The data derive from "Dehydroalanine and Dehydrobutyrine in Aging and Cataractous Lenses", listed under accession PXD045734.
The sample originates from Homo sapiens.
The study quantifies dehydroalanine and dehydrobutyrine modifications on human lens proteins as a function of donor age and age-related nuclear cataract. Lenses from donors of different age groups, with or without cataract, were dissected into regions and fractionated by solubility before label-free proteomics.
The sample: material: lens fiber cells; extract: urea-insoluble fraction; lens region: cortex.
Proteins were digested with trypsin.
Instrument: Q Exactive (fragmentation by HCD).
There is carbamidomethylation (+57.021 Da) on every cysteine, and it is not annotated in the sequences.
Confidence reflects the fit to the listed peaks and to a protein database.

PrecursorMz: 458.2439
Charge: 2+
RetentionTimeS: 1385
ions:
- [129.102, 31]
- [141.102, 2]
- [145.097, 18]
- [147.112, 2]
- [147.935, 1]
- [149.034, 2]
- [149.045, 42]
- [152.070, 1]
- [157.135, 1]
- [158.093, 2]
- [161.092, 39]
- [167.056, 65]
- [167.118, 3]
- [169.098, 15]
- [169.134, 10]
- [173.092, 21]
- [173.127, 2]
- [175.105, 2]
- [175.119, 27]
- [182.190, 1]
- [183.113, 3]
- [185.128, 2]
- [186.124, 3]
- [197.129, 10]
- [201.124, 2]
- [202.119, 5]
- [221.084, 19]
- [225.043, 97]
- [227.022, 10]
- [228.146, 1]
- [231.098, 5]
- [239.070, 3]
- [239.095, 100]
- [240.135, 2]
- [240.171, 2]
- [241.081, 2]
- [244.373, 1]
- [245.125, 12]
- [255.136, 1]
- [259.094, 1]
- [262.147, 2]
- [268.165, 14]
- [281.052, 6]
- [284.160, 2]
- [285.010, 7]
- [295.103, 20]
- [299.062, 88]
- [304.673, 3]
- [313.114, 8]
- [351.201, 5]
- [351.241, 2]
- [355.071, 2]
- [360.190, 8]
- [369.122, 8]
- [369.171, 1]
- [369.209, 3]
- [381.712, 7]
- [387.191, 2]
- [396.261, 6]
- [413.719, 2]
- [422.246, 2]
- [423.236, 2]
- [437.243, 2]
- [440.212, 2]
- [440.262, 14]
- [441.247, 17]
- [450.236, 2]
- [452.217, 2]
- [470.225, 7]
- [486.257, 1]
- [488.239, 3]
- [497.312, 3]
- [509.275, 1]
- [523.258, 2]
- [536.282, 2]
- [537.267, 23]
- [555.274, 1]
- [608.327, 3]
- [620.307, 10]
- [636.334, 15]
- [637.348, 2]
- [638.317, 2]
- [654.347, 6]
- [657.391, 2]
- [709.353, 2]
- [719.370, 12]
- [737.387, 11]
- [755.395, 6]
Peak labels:
161.092: y(2)
231.098: a(2)
241.081: b(2)-H2O
259.094: b(2)
369.171: b(3)-H2O
387.191: b(3)
413.719: b(8)++
537.267: b(5)-H2O
555.274: b(5)
636.334: b(6)-H2O
654.347: b(6)
657.391: y(7)
737.387: b(7)-H2O
755.395: b(7)
Interpretation: EEKPAVTAA [favoured]
Neutral mass: 914.473 Da